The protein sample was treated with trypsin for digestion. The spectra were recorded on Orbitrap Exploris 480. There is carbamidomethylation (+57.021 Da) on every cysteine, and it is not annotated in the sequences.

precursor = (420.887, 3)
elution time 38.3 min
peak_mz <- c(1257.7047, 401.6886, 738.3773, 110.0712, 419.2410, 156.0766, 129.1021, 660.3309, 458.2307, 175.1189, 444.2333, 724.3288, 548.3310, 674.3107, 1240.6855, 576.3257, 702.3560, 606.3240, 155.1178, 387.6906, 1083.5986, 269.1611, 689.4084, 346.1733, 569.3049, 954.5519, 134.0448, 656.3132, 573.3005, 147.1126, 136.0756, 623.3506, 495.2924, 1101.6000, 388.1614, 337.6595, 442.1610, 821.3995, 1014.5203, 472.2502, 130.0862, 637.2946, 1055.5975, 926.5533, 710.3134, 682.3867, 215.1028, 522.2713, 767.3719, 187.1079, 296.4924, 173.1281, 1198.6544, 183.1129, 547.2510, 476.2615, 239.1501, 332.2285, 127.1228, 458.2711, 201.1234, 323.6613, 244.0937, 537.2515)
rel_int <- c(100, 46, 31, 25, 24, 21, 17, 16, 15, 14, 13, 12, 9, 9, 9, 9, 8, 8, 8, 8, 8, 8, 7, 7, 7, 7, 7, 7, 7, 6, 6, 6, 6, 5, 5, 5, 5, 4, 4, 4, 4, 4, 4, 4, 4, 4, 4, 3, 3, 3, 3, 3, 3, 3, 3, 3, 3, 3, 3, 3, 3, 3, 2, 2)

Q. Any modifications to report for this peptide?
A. None.

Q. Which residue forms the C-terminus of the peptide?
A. It is aspartate (D).

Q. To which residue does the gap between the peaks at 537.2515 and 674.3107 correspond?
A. The gap amounts to 137.0592; the matching residue is histidine (H) at residue mass 137.0589.

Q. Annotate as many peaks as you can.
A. 401.6886: b6^2, 110.0712: imm. H, 458.2307: b7^2, 674.3107: b5, 134.0448: y1, 337.6595: b5^2, 1014.5203: b8, 537.2515: b4

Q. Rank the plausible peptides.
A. NRHEHQIVLD
Match confidence: firm

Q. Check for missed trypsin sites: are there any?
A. No cut occurred after R2, so the count is 1.

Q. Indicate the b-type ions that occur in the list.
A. b4, b5, b6, b7 and b8.